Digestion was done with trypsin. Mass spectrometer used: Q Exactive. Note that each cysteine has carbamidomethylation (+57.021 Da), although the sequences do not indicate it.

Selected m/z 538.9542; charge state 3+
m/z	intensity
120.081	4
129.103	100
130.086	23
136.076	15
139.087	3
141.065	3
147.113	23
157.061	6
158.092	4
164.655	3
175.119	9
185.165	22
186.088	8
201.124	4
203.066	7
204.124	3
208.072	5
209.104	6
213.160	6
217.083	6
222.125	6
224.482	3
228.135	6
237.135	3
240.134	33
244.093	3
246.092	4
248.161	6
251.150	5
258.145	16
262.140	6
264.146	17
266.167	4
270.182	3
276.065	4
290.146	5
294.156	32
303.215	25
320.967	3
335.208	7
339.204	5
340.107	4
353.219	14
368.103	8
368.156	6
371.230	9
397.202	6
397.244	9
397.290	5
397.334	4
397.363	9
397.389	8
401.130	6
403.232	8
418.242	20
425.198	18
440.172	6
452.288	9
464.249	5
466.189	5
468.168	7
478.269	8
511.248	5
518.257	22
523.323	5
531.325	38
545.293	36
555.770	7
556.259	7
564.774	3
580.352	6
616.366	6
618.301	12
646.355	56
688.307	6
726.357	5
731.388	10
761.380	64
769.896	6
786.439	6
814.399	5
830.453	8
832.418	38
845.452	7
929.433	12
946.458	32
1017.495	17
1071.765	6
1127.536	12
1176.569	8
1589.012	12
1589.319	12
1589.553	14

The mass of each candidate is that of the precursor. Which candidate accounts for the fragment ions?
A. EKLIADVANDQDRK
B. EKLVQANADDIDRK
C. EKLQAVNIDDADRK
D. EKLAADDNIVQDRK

Candidate B, EKLVQANADDIDRK. Tally of matched b and y ions: 5 for A, 12 for B, 7 for C and 5 for D.

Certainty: 0.99
Fragment matches: 129.10 y1-H2O, 761.38 y6, 646.36 y5, 531.33 y4, 832.42 y7, 240.13 b2-H2O, 946.46 y8, 303.22 y2, 147.11 y1, 130.09 y1-NH3, 185.17 int(LV-CO), 418.24 y3, 1017.50 y9, 258.15 b2, 353.22 b3-H2O, 929.43 y8-NH3, 1127.54 y10-H2O, 452.29 b4-H2O, 371.23 b3, 186.09 int(AN), 228.14 int(VQ), 213.16 int(LV), 580.35 b5-H2O, 814.40 y7-H2O, 726.36 b13-NH3++, 266.17 y4++, 158.09 int(AN-CO), 564.77 y10-NH3++